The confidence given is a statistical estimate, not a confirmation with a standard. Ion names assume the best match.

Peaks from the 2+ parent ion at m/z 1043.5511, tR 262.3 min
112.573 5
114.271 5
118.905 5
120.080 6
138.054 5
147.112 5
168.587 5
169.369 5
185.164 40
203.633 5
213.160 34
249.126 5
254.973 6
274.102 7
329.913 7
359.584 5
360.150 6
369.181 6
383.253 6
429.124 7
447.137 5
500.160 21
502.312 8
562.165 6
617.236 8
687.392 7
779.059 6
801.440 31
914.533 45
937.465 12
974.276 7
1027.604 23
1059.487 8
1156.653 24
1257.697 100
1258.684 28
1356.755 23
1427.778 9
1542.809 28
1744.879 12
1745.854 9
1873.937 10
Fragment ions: y1 +K = 147.112, y4 +ELL = 502.312, y6 +NA = 687.392, y7 +N = 801.440, y8 +L = 914.533, y9 +I = 1027.604, y10 +E = 1156.653, y11 +T = 1257.697, y12 +V = 1356.755, y13 +A = 1427.778, y14 +D = 1542.809, y16 +N[+0.9840]S = 1744.879, y17 +E = 1873.937, y17^2+ = 937.465, b2 +IV = 213.160, b10 = 1059.487, a2 = 185.164, SDA internal = 274.102
Peptide call: IVEN[+0.9840]SDAVTEILNNAELLK
Estimated probability: 99%
Alternatives: none
Modifications: deamidation on N4
Elemental formula: C90H152N22O34
Intensity explained: 70%
Bond coverage: 13 of 18
Protein: 26S proteasome non-ATPase regulatory subunit 5 (PSMD5, Q16401)
Position in protein: 110-128
Neutral mass: 2085.088 Da

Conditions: Organism(s): Homo sapiens. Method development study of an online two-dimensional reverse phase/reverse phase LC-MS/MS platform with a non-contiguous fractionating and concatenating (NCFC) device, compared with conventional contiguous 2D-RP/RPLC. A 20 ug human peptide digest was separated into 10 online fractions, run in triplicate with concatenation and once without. Conditions of this sample: fraction: 01. Digestion: trypsin. Precursor fragmentation: HCD.